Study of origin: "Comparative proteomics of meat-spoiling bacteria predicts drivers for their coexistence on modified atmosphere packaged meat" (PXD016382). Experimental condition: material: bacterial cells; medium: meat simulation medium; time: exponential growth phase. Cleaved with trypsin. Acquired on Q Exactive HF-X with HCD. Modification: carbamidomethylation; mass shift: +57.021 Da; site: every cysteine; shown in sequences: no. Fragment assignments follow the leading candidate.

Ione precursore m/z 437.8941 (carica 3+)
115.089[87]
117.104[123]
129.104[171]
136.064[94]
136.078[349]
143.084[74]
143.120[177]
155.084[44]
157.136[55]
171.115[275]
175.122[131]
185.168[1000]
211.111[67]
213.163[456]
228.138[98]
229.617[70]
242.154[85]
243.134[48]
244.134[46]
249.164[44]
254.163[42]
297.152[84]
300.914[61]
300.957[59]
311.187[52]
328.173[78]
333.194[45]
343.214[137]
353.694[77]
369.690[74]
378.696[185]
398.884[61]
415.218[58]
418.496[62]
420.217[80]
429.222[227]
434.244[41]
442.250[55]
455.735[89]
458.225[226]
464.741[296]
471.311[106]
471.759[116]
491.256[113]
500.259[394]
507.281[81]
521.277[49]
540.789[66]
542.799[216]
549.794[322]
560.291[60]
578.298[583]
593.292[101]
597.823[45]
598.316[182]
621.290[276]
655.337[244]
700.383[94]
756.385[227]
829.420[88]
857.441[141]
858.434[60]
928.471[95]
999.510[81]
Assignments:
ion	m/z
y6	578.298
immonium Y	136.078
b5	621.290
b4	458.225
y1	175.122
a5	593.292
b4^2	229.617
y6-18	560.291
b3	311.187
y5	521.277
y3	333.194
b2	254.163
y4	434.244
Assignment: RPGM(ox)YIGSTSAR
ID confidence: 0.99
Runners-up: none in contention
PTMs: oxidation on M4
Chemical formula: C54H90N18O18S
Calculated monoisotopic mass: 1310.6401 Da
Error: +15.5 ppm
Intensity explained: 22%
Source protein: DNA gyrase subunit B (gyrB, A0A1D2L125)
Protein's organism: Brochothrix thermosphacta
Measured neutral mass: 1310.660 Da